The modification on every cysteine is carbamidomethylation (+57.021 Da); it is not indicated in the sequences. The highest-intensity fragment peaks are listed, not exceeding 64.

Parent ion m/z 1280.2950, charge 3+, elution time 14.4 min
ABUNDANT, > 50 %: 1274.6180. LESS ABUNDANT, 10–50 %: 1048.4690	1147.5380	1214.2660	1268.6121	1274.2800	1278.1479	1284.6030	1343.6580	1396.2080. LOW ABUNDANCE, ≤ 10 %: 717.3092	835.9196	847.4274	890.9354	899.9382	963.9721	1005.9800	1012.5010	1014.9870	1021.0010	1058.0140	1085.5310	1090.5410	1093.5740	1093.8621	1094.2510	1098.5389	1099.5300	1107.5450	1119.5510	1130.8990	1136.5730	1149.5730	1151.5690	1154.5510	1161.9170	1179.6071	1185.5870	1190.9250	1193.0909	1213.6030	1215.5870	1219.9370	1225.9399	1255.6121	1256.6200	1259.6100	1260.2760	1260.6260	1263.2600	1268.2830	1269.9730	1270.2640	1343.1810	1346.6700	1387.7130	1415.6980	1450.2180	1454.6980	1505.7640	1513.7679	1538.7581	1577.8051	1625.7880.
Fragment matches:
- y11, 1154.55
- y15, 1538.76
- y16 +S, 1625.79
- y20^2+, 1021.00
- y21^2+ +E, 1085.53
- y22^2+ +K, 1149.57
- y23^2+ +S, 1193.09
- y25^2+ +GL, 1278.15
- y26^2+ +H, 1346.67
- y27^2+ +V, 1396.21
- b6, 717.31
- b8 +LW[+31.9898], 1048.47
- b9 +V, 1147.54
- b10 +H, 1284.60
- b12 +GL, 1454.70
- b15^2+ +SKE, 899.94
- b16^2+ +Q, 963.97
- b18^2+ +TS, 1058.01
- b19^2+ +V, 1107.55
- b24^2+, 1343.18
- b27^2+ +GRK, 1513.77
- b28^2+ +Q, 1577.81
- y20-17^2+, 1012.50
- y27-17^2+, 1387.71
- b15-18^2+, 890.94
- b17-17^2+, 1005.98
- b19-18^2+, 1098.54
- prec-18^3+, 1274.28
- prec-17^3+, 1274.62
Top candidate: SNTEERLW[+31.9898]VHGLSKEQTSVSGAQKGRKQGGSQSSY (doubtful)
Measured neutral mass: 3837.863 Da

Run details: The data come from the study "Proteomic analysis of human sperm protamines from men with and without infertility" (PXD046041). The sample is from Homo sapiens. Experimental condition: material: sperm; extract: acid-extracted protamines, gel bands of protamine 1 and 2. Proteolysis was carried out with chymotrypsin. MS instrument: Orbitrap Fusion Lumos.